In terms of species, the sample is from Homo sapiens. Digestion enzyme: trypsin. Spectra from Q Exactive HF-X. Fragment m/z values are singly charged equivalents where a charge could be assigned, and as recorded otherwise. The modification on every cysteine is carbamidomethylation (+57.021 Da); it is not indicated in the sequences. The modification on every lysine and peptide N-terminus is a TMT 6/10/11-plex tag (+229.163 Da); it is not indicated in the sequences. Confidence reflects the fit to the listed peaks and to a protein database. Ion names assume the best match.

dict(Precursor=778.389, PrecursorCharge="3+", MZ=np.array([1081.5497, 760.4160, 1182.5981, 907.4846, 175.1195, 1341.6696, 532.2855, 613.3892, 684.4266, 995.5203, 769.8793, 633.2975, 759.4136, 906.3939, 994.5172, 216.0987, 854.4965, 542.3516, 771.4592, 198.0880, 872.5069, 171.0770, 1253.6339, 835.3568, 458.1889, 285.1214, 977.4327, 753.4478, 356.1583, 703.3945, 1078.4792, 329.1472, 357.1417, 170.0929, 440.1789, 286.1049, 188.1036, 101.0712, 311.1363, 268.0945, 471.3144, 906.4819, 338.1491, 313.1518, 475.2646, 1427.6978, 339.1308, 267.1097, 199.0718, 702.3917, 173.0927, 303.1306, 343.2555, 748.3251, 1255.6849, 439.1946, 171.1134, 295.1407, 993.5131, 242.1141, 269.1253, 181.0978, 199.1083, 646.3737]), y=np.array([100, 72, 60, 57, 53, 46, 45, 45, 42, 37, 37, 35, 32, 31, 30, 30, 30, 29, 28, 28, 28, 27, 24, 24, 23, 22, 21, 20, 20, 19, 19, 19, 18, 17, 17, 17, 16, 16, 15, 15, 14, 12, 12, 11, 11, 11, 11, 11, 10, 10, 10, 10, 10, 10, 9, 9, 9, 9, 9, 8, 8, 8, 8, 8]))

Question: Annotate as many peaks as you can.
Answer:
101.07	imm Q
175.12	y1
216.10	y4-NH3++
295.14	internal PTN-H2O
313.15	internal PTN
343.26	b1
471.31	b2
542.35	b3
613.39	b4
633.30	y6
684.43	b5
748.33	y7
753.45	b6-H2O
771.46	b6
835.36	y8
854.50	b7-H2O
872.51	b7
906.39	y9
977.43	y10
1078.48	y11
1255.68	b11

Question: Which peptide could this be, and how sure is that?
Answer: IQAAASTPTNATAASDANTGDR, probability 99%

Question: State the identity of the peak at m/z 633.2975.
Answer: At m/z 633.2975: y6, corresponding to the last 6 residues (ANTGDR), charge 1+.

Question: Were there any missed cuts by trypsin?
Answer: No.

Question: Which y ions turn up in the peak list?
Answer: y1, y6, y7, y8, y9, y10 and y11.

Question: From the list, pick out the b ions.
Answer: b1, b2, b3, b4, b5, b6, b7 and b11.